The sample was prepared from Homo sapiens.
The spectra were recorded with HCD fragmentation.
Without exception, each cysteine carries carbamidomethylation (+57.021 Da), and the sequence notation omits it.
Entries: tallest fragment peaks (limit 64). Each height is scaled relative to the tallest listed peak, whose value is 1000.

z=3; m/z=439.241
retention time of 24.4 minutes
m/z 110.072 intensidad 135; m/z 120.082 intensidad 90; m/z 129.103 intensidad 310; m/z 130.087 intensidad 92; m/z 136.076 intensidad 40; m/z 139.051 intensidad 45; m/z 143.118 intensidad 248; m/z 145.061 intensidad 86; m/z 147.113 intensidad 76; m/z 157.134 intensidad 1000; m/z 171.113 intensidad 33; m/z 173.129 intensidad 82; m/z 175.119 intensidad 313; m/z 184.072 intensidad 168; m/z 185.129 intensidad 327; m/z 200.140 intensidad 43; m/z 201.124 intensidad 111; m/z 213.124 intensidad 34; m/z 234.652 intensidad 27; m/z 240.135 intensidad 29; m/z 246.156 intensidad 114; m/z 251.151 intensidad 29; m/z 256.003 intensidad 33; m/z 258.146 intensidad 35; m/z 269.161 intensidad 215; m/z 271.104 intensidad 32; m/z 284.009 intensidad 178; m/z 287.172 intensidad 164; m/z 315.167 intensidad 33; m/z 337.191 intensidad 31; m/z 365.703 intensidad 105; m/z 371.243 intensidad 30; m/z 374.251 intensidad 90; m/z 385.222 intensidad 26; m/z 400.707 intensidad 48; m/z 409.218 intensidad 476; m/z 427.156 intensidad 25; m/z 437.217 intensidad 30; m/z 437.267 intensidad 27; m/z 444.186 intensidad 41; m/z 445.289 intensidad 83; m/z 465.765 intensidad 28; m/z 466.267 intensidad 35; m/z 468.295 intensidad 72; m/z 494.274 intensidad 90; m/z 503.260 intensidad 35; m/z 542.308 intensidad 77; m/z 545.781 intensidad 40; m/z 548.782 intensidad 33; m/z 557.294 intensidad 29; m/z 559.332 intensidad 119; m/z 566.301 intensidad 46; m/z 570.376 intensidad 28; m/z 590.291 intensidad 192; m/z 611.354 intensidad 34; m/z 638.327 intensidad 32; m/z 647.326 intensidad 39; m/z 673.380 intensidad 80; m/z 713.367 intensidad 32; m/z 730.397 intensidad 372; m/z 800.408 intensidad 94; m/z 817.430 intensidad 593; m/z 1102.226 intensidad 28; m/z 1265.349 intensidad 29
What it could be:
* ALGSGISGNNAKRA	high, 99%
Formula: C53H94N20O19
Intensity explained: 62%
Backbone bonds with an ion: 10 of 13
Source protein: Serine/threonine-protein kinase 40 (STK40, Q8N2I9)
Observed mass: 1314.701 Da
Annotation: int. LG-CO at 143.118; int. GS at 145.061; a2+ at 157.134; int. LG at 171.113; int. IS-CO at 173.129; b2+ at 185.129; int. AK at 200.140; int. IS at 201.124; int. LGS-H2O at 240.135; y2+ at 246.156; int. LGS at 258.146; int. LGSG at 315.167; y6++ at 337.191; y7++ at 365.703; y3+ at 374.251; y8-NH3++ at 400.707; y8++ at 409.218; y4+ at 445.289; y9++ at 465.765; y10++ at 494.274; y5-NH3+ at 542.308; y12-H2O++ at 557.294; y5+ at 559.332; y12++ at 566.301; y6+ at 673.380; y7-NH3+ at 713.367; y7+ at 730.397; y8-NH3+ at 800.408; y8+ at 817.430